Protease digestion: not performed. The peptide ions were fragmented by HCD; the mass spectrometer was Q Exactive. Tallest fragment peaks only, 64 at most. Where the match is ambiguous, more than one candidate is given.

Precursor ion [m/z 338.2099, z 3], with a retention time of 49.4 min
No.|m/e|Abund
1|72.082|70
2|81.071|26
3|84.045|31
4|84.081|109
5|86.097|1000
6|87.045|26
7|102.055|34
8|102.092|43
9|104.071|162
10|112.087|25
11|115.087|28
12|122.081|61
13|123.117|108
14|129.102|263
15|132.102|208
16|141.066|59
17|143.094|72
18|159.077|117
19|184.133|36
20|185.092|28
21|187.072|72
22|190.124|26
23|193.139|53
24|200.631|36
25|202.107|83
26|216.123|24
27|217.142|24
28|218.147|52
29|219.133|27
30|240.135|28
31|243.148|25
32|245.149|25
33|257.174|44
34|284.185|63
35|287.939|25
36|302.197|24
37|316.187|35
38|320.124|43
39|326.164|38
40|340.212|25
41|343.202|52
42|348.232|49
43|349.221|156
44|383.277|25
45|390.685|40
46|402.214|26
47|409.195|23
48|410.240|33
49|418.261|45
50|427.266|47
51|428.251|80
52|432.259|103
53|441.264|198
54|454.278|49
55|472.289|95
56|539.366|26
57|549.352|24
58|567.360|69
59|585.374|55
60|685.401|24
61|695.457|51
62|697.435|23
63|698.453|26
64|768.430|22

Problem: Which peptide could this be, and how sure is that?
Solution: GEKLLRPSL
Confidence: 99%

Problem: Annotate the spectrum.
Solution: [(132.10, "y1"), (219.13, "y2"), (316.19, "y3"), (472.29, "y4"), (585.37, "y5"), (698.45, "y6"), (187.07, "b2"), (428.25, "b4"), (697.44, "b6"), (349.22, "b6++"), (441.26, "b8++"), (454.28, "y4-H2O"), (567.36, "y5-H2O"), (284.19, "y5-H2O++"), (410.24, "b4-H2O"), (432.26, "b8-H2O++"), (159.08, "a2"), (185.09, "int PS"), (383.28, "int LLR"), (84.05, "imm E-H2O"), (84.08, "imm K-NH3"), (86.10, "imm L/I"), (102.06, "imm E"), (112.09, "imm R-NH3")]

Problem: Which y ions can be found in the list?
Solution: y1, y2, y3, y4, y5 and y6.

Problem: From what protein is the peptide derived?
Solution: Solute carrier family 12 member 2 (SLC12A2, P55011), residues 235 to 243.